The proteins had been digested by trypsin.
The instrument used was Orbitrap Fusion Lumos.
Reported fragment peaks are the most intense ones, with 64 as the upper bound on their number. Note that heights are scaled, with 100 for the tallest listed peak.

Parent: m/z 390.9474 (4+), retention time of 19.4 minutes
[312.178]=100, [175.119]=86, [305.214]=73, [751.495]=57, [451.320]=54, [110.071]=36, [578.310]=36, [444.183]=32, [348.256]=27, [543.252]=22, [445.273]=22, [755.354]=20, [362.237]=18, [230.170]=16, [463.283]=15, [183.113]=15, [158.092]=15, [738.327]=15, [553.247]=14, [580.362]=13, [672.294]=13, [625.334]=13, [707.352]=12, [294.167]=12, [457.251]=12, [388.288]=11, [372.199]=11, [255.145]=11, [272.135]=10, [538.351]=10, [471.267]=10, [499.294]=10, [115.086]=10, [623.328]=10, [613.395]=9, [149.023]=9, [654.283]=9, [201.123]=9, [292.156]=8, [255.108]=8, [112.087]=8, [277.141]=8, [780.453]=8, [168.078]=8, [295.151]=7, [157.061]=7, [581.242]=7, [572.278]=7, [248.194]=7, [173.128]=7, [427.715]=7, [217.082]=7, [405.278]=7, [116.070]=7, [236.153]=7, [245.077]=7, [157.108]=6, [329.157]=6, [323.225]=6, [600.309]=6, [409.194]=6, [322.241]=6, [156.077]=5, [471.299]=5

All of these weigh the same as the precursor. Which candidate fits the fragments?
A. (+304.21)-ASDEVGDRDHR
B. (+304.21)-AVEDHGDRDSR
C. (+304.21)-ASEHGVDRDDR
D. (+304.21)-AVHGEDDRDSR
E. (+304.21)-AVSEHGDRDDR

Candidate A: (+304.21)-ASDEVGDRDHR. b and y ions matched in the spectrum: 8 for A, 1 for B, 2 for C, 1 for D and 1 for E.

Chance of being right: 99%
Assigned peaks:
312.178: y2
175.119: y1
305.214: intact tag
110.071: Imm-H
578.310: b3
444.183: internal GDRD
348.256: a1
445.273: b2-H2O
755.354: y6
463.283: b2
158.092: y1-NH3
738.327: y6-NH3
707.352: b4
294.167: y2-H2O
292.156: y4(2+)
112.087: Imm-R-NH3
295.151: y2-NH3
427.715: y7(2+)
157.108: y1-H2O
329.157: internal GDR
409.194: y3-H2O